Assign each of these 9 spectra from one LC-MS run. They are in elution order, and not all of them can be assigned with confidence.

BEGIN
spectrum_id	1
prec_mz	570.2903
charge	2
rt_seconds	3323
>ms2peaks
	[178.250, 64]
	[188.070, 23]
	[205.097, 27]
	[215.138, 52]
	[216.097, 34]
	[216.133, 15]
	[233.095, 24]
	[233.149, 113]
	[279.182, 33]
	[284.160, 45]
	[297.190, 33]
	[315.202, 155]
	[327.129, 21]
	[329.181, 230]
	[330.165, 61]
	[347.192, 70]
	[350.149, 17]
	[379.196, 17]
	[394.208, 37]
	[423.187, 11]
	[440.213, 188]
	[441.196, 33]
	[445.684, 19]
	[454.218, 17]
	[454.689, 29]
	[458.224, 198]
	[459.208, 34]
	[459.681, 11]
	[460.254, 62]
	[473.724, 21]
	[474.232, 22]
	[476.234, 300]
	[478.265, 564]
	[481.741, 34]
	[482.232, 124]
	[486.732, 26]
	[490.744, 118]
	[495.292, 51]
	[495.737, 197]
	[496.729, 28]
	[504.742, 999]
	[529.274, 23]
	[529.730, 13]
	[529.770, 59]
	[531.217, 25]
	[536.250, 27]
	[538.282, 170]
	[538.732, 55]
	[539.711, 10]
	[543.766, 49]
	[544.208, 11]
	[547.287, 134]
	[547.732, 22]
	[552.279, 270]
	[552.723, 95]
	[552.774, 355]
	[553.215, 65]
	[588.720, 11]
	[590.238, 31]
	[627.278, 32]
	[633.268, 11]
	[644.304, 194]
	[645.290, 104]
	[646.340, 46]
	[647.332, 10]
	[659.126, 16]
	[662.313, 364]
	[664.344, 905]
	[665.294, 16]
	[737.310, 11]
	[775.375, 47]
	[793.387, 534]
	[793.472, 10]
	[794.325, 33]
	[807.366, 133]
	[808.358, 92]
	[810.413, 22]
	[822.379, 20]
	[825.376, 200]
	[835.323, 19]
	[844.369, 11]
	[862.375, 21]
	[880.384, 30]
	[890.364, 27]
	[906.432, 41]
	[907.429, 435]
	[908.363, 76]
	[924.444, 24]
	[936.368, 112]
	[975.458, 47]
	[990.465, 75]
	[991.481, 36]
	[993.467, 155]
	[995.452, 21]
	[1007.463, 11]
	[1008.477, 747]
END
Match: KSVYWENTL
Conf.: confident, 99%
What each peak is:
504.742 → b8++
664.344 → b5
1008.477 → b8
478.265 → b4
793.387 → b6
907.429 → b7
662.313 → y5
476.234 → y4
329.181 → y3-H2O
825.376 → y6
458.224 → y4-H2O
495.737 → b8-H2O++
644.304 → y5-H2O
993.467 → y8-H2O
315.202 → b3
807.366 → y6-H2O
233.149 → y2
645.290 → y5-NH3
990.465 → b8-H2O
347.192 → y3
460.254 → b4-H2O
330.165 → y3-NH3
215.138 → y2-H2O
775.375 → b6-H2O
646.340 → b5-H2O
906.432 → y7-H2O
216.097 → internal-NT
459.208 → y4-NH3
297.190 → b3-H2O
536.250 → internal-SVYW
531.217 → internal-WENT
924.444 → y7
454.218 → b7++
350.149 → internal-YW
216.133 → b2
Probable co-eluting peptide: MTNGFHM[Oxidation]TW (2+), giving y1 205.097, b2 233.095, y4 590.238, y5 737.310, y6 794.325, b7 835.323, b8 936.368

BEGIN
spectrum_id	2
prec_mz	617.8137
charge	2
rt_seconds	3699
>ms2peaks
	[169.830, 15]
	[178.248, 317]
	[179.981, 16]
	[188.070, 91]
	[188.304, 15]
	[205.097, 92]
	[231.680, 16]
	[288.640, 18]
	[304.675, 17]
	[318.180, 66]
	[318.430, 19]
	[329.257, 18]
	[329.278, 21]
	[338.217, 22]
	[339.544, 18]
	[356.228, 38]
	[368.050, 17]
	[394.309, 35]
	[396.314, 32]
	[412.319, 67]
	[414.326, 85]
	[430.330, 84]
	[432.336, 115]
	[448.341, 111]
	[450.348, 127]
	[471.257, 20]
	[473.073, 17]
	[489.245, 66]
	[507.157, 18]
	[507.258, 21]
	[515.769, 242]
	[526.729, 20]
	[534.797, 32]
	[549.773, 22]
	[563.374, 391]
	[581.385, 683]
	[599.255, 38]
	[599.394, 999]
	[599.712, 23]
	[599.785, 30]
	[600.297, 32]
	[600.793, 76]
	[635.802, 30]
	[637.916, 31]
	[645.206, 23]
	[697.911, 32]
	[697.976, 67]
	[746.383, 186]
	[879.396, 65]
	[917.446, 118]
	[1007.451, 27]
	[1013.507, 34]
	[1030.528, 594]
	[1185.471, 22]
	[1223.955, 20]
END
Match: KVQDFQGNLW
Conf.: confident, 99%
What each peak is:
1030.528 → b9
515.769 → b9++
746.383 → b6
917.446 → b8
205.097 → y1
318.180 → y2
489.245 → y4
879.396 → y7
356.228 → b3
1013.507 → b9-NH3
1007.451 → y8
338.217 → b3-H2O
507.258 → b9-NH3++
471.257 → b4

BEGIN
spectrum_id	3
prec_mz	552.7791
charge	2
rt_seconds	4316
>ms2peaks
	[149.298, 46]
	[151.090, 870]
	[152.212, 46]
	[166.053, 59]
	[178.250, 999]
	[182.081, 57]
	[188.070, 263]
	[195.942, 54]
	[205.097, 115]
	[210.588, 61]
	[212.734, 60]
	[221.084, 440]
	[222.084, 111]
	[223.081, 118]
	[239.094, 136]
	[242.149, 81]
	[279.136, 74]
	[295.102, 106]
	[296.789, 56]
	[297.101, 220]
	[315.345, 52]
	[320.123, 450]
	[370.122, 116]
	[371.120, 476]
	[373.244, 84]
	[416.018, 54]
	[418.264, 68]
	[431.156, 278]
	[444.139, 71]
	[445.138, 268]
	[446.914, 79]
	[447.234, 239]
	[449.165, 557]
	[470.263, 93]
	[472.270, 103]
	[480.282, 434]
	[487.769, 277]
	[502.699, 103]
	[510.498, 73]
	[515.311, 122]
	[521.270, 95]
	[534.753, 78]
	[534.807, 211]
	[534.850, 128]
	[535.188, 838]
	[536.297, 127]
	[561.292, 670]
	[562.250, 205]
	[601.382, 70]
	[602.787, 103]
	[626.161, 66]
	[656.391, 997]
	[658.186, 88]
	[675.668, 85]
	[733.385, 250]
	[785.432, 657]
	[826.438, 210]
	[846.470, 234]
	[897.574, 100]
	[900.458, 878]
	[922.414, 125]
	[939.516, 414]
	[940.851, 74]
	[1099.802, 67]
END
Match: RAMLAIEDW
Conf.: confident, 99%
What each peak is:
656.391 → b6
900.458 → b8
785.432 → b7
449.165 → y3
320.123 → y2
431.156 → y3-H2O
562.250 → y4
205.097 → y1
472.270 → b4

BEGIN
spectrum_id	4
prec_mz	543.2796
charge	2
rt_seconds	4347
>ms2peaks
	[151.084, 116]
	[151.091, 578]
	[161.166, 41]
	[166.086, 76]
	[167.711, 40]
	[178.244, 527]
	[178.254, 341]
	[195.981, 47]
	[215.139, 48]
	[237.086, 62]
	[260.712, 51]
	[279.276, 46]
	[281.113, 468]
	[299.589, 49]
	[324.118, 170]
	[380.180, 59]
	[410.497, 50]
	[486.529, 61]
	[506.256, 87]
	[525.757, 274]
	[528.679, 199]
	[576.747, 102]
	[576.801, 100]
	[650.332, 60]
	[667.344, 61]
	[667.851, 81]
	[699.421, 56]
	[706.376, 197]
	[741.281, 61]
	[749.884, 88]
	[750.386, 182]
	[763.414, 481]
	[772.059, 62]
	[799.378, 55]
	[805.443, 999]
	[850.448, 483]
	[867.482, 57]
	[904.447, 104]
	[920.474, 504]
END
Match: KTFESLVDF
Conf.: confident, 99%
What each peak is:
805.443 → b7
920.474 → b8
281.113 → y2
706.376 → b6
506.256 → b4
166.086 → y1
380.180 → y3

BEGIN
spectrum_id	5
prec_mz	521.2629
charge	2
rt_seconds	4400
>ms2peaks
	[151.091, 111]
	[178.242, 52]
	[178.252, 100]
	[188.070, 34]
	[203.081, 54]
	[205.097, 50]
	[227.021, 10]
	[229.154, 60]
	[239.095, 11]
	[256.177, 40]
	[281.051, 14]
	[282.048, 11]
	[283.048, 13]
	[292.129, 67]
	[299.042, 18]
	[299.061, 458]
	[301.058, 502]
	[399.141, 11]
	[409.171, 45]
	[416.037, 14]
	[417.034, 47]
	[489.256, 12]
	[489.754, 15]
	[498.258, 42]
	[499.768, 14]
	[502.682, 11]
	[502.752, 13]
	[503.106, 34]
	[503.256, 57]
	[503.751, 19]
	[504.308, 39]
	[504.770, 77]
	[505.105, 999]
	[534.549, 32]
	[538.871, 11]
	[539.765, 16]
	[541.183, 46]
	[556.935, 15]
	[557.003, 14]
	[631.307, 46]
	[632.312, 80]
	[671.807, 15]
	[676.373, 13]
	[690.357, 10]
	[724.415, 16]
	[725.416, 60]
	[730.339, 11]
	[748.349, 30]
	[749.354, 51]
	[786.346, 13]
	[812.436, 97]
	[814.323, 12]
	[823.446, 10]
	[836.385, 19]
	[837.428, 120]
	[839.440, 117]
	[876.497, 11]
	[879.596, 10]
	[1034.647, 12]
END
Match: CVAKYSGKW
Conf.: tentative, 60%
What each peak is:
837.428 → b8
839.440 → y7
203.081 → b2
205.097 → y1

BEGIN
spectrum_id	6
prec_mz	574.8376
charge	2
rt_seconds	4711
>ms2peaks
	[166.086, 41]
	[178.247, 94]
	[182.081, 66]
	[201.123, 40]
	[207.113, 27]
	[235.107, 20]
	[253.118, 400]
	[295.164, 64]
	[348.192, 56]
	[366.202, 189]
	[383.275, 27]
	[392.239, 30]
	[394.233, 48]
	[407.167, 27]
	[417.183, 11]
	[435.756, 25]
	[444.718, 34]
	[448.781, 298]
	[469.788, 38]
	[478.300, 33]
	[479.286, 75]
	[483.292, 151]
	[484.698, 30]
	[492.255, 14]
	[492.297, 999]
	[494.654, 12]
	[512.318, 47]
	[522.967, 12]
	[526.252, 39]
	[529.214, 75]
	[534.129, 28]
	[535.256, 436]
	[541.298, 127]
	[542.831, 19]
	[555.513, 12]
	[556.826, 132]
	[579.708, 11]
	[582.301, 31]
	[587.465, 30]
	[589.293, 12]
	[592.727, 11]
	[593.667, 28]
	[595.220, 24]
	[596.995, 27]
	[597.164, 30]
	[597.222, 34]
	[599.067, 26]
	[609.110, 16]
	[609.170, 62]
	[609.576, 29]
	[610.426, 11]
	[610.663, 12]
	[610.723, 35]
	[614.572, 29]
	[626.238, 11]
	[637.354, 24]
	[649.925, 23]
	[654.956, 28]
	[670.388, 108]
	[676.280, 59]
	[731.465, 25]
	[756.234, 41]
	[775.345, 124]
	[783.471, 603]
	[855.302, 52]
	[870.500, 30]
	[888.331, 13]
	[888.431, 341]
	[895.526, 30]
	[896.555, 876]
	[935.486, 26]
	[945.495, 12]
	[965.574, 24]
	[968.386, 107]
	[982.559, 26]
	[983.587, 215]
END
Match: RIIESAILSF
Conf.: confident, 99%
What each peak is:
492.297 → b9++
896.555 → b8
783.471 → b7
253.118 → y2
448.781 → b8++
983.587 → b9
366.202 → y3
483.292 → b9-H2O++
670.388 → b6
479.286 → y4
348.192 → y3-H2O
512.318 → b4
166.086 → y1
201.123 → internal-LS
392.239 → b7++
383.275 → b3
965.574 → b9-H2O
637.354 → y6
235.107 → y2-H2O

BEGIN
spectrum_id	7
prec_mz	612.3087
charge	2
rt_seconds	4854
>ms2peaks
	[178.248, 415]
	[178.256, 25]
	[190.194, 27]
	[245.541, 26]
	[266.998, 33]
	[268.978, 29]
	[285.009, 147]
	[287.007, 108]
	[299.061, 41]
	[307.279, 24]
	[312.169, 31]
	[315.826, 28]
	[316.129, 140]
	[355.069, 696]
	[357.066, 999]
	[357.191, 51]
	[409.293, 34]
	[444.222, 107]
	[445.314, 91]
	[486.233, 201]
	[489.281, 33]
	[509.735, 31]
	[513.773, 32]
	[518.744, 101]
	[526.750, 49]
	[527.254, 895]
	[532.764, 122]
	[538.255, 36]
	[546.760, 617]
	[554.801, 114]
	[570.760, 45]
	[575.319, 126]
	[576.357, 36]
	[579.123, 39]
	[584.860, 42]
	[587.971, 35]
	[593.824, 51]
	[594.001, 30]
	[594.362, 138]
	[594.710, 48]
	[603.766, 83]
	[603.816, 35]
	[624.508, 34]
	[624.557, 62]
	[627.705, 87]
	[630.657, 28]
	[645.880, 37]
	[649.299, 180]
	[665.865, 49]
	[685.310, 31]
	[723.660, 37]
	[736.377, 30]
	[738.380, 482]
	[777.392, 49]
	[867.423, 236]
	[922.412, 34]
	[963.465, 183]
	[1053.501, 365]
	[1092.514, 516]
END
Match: VAWEYKWEL
Conf.: confident, 99%
What each peak is:
527.254 → y7++
546.760 → b8++
1092.514 → b8
738.380 → y5
1053.501 → y7
867.423 → y6
486.233 → b4
963.465 → b7
649.299 → b5
316.129 → internal-WE
575.319 → y4
444.222 → internal-KWE
518.744 → y7-NH3++
357.191 → b3
777.392 → b6

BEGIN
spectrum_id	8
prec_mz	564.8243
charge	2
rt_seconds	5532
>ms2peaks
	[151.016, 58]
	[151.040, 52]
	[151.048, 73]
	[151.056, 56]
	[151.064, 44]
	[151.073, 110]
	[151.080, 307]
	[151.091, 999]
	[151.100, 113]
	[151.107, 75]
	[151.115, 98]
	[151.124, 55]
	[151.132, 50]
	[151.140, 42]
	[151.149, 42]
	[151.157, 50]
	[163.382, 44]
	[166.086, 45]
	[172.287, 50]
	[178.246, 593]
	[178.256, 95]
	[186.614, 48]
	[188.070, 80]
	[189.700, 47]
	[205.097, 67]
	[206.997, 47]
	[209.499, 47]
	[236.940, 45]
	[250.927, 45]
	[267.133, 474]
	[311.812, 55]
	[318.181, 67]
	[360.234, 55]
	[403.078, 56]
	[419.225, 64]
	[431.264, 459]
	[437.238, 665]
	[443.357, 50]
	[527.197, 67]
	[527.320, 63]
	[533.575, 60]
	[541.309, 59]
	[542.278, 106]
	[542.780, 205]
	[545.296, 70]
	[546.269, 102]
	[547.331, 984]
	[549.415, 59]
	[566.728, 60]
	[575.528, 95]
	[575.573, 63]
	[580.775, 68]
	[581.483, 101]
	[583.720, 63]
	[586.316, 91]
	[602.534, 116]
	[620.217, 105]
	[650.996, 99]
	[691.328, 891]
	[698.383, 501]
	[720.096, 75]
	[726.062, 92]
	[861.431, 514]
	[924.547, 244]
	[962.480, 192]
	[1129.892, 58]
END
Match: LAEVERLLW
Conf.: tentative, 45%
Alternatives: SAALGAAGVILW - doubtful, 5%
What each peak is (first sequence):
698.383 → b6
431.264 → y3
924.547 → b8
542.278 → b5
205.097 → y1
318.181 → y2
Probable co-eluting peptide: VTFEDVAVTF (2+), giving y1 166.086, y2 267.133, y4 437.238, b6 691.328, b8 861.431, b9 962.480

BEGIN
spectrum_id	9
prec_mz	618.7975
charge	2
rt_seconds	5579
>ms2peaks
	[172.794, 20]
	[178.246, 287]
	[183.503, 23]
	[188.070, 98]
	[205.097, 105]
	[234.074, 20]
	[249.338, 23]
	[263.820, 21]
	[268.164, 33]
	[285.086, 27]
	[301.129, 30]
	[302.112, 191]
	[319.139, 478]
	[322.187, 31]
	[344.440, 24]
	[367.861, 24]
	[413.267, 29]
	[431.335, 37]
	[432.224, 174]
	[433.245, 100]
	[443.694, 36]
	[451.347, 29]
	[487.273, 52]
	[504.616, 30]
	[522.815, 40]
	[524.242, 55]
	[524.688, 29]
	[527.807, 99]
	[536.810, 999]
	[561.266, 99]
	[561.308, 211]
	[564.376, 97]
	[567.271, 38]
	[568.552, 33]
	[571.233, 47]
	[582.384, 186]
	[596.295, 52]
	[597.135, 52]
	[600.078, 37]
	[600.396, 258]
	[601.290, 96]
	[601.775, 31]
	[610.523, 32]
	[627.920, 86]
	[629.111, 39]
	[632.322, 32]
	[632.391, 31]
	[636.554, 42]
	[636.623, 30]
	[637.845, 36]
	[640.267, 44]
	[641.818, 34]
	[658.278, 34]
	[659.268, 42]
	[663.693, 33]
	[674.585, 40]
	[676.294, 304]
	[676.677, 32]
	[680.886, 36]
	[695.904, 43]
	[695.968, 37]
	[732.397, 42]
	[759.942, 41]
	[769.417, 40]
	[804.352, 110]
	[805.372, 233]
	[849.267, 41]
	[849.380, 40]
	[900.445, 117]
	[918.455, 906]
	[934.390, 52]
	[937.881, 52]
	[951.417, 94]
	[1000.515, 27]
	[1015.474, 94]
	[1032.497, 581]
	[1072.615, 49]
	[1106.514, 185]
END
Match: ATLFQDEINW
Conf.: confident, 99%
What each peak is:
918.455 → b8
1032.497 → b9
319.139 → y2
676.294 → y5
805.372 → b7
302.112 → y2-NH3
432.224 → y3
900.445 → b8-H2O
804.352 → y6
205.097 → y1
433.245 → b4
561.266 → y4
1015.474 → b9-NH3
951.417 → y7
934.390 → y7-NH3
659.268 → y5-NH3
658.278 → y5-H2O
268.164 → b3-H2O
301.129 → y2-H2O

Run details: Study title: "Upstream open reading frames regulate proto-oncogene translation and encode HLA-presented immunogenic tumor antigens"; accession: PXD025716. Organism(s): Homo sapiens. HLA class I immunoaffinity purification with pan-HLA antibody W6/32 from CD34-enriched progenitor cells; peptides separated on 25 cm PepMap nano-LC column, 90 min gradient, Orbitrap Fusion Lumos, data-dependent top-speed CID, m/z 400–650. Measurement was carried out with no protease digestion. Note that fragmentation was by CID.